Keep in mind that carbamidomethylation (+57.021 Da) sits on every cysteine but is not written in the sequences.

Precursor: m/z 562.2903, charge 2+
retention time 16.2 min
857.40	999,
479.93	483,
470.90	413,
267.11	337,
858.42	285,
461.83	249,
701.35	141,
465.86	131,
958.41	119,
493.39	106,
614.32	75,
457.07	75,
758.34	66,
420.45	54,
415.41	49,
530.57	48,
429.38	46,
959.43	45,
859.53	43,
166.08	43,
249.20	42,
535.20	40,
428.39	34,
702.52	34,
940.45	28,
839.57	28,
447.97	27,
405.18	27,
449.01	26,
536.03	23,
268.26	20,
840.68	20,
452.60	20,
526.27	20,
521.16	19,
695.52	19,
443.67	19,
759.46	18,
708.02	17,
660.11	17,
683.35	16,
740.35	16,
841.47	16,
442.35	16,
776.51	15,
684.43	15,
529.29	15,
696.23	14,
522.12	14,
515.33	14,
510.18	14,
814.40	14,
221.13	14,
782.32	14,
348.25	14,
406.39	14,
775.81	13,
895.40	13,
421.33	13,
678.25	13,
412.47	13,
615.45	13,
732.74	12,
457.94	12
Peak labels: 166.08 y1 | 249.20 y2-H2O | 267.11 y2 | 405.18 y4-H2O | 428.39 b4 | 470.90 b10-H2O 2+ | 479.93 b10 2+ | 614.32 b6 | 615.45 b6 isotope | 701.35 b7 | 702.52 b7 isotope | 758.34 b8 | 759.46 b8 isotope | 857.40 b9 | 858.42 b9 isotope | 940.45 b10-H2O | 958.41 b10 | 959.43 b10 isotope
Proposed sequence: TGLRDASGVTF
Match confidence: near certain
Modifications: none | Monoisotopic mass: 1122.5669 Da | Precursor mass error: -0.8 ppm | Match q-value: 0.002 | From protein: Immunoglobulin heavy constant alpha 1 (IGHA1, P01876) | Taxon: Homo sapiens

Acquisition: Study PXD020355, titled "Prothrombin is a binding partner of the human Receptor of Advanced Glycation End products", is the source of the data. Species of origin: Homo sapiens. Experimental condition: material: plasma; extract: pull-down eluate, SDS-PAGE gel band, trypsin and chymotrypsin in-gel digest; fraction: gel spot 14. enzyme=chymotrypsin. Acquisition: CID on LTQ Orbitrap. MS2 resolution: low (0.5 m/z tolerance).